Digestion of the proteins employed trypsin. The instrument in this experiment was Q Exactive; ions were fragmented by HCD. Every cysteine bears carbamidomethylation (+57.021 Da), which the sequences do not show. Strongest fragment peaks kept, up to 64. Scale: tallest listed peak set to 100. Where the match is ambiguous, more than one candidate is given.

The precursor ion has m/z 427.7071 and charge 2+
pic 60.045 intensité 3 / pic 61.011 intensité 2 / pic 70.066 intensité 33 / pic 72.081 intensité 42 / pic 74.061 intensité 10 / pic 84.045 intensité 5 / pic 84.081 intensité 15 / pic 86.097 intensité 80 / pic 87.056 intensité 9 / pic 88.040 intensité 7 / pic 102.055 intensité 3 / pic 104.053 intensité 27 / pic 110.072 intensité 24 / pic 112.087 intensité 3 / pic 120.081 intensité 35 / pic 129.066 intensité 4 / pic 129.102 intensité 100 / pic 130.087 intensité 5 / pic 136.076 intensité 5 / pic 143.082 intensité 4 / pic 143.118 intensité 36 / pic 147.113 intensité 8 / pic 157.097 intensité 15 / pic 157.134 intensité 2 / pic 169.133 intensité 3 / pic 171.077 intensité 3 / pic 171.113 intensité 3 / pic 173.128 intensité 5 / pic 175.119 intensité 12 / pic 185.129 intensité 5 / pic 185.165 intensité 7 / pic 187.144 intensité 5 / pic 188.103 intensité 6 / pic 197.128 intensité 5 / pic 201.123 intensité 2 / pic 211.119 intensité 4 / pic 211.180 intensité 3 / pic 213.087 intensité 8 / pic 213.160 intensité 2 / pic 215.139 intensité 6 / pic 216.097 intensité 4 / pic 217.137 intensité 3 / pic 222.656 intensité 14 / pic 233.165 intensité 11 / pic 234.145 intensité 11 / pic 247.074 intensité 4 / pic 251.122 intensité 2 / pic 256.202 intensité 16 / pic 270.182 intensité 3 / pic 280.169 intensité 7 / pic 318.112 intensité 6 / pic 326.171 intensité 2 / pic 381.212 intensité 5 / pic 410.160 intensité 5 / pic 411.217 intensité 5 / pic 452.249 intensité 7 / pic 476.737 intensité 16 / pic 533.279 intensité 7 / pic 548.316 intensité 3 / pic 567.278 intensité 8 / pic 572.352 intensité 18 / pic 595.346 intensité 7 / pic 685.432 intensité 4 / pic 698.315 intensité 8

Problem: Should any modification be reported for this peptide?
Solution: No modification to report.

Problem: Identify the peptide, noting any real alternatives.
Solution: GVMDAFSK
ID confidence: high

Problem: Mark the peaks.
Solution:
imm(S) 60.045
imm(V) 72.081
imm(K-NH3) 84.081
imm(D) 88.040
imm(M) 104.053
imm(F) 120.081
a2 129.102
y1-NH3 130.087
y1 147.113
b2 157.097
y2 234.145
int. MDA 318.112
y3 381.212
y4 452.249
y5 567.278
y6 698.315

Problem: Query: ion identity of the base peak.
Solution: Assignment for m/z 129.102: a2, i.e. the first 2 residues (GV), charge 1+, minus CO.

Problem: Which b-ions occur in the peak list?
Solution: b2.

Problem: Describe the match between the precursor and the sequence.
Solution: Theoretical m/z = 427.7075, thus error = -0.9 ppm.

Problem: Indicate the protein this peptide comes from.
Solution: EF-hand domain-containing protein (NEMVEDRAFT_v1g184535, A7S1I1), residues 576 to 583.